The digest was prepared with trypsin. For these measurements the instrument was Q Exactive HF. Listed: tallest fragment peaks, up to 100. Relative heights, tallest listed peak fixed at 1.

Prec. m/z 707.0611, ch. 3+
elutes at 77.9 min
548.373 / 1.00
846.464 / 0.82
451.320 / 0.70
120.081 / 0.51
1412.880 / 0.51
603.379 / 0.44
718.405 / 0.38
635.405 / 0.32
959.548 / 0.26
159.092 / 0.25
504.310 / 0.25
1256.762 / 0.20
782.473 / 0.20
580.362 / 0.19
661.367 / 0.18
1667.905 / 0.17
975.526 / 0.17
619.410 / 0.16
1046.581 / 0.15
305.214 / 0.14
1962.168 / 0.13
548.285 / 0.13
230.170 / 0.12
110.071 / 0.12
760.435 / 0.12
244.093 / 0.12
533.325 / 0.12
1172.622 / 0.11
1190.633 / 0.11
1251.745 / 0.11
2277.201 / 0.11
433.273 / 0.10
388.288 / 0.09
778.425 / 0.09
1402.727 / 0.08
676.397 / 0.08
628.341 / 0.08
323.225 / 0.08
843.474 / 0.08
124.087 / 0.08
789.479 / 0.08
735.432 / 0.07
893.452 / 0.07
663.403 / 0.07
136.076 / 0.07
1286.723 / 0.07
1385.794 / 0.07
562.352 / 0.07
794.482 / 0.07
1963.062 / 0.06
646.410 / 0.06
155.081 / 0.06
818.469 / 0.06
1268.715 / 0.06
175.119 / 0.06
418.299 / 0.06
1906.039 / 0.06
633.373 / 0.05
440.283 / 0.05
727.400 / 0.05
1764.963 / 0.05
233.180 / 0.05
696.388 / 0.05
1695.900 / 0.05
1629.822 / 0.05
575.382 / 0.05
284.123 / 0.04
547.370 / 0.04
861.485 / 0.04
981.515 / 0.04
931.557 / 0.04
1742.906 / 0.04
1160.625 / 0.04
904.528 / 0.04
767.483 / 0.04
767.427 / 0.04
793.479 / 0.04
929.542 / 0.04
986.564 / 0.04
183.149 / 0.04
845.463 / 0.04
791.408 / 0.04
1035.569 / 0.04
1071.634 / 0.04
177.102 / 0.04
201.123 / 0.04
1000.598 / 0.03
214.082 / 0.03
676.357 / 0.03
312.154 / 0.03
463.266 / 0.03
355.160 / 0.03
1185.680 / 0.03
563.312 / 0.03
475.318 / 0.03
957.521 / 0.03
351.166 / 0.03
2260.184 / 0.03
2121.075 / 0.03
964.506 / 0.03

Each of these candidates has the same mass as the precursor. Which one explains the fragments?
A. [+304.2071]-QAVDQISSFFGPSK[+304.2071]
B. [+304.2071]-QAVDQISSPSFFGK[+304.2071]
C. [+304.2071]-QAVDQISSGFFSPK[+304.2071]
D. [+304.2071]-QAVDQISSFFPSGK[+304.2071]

Answer C: [+304.2071]-QAVDQISSGFFSPK[+304.2071].

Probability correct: 99%
Marked peaks:
F immonium: 120.081
internal IS: 201.123
internal DQ: 244.093
intact tag: 305.214
b(1): 433.273
y(1): 451.320
b(2): 504.310
y(2): 548.373
a(3): 575.382
b(3): 603.379
y(3): 635.405
b(4): 718.405
y(4): 782.473
a(5): 818.469
b(5): 846.464
y(5): 929.542
a(6): 931.557
b(6): 959.548
y(6): 986.564
b(7): 1046.581
y(8): 1160.625
b(9)-H2O: 1172.622
b(9): 1190.633